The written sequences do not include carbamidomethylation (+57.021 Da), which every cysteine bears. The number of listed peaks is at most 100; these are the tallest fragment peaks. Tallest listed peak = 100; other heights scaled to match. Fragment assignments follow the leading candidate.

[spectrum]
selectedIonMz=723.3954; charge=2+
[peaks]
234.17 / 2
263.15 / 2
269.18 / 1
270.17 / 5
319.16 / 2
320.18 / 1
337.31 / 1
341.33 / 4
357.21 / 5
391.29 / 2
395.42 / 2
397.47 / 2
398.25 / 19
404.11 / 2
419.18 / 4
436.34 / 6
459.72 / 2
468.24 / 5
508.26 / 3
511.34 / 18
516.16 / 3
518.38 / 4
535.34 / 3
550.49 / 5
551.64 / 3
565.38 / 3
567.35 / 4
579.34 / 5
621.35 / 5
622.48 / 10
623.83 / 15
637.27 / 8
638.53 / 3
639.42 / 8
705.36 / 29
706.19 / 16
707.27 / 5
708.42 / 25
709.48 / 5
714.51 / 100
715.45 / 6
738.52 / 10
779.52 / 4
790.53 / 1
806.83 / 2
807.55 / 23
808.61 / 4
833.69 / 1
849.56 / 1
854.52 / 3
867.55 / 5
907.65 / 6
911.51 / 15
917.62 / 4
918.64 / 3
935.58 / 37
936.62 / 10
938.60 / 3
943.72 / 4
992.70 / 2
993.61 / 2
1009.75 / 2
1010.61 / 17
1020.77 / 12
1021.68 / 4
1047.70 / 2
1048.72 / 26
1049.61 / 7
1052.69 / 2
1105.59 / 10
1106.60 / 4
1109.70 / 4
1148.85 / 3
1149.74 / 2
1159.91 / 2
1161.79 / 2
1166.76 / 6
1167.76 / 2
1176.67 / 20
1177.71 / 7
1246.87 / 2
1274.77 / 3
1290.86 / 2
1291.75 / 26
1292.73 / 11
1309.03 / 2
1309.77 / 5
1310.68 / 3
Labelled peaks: b2-NH3+ = 263.15 | y2+ = 270.17 | y3+ = 341.33 | y4+ = 398.25 | b4+ = 508.26 | y5+ = 511.34 | b5+ = 579.34 | y6-H2O+ = 621.35 | y6-NH3+ = 622.48 | y6+ = 639.42 | b6+ = 708.42 | b6+ isotope = 709.48 | p-H2O++ = 714.51 | y7+ = 738.52 | a7+ = 779.52 | b7+ = 807.55 | b7+ isotope = 808.61 | y8-H2O+ = 849.56 | y8+ = 867.55 | b8-H2O+ = 917.62 | b8+ = 935.58 | b8+ isotope = 936.62 | y9+ = 938.60 | b9+ = 1048.72 | b9+ isotope = 1049.61 | y10+ = 1052.69 | b10+ = 1105.59 | b10+ isotope = 1106.60 | y11+ = 1166.76 | y11+ isotope = 1167.76 | b11+ = 1176.67 | b11+ isotope = 1177.71 | b12-NH3+ = 1274.77 | b12+ = 1291.75 | b12+ isotope = 1292.73
Proposed peptides:
- IR[Label:13C(6)15N(4)]NNAEVQLGADK[Label:13C(6)15N(2)] (99%)
Molecular formula: C47[13C]12H102N14[15N]6O21
Error: +0.6 ppm
Intensity explained: 64%

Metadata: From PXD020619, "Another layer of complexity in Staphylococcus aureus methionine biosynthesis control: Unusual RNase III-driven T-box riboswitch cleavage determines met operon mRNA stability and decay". This sample is of Staphylococcus aureus subsp. aureus str. Newman origin. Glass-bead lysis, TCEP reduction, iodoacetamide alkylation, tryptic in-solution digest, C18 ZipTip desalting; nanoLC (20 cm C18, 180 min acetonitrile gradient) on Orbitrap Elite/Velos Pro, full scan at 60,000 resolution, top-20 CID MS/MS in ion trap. Conditions of this sample: strain: Newman; material: cells; medium: chemically defined medium without methionine; treatment: methionine addition after methionine deprivation; dose: 10 mM methionine. The sample was digested using trypsin. The fragment scans are low resolution (about ±0.5 m/z).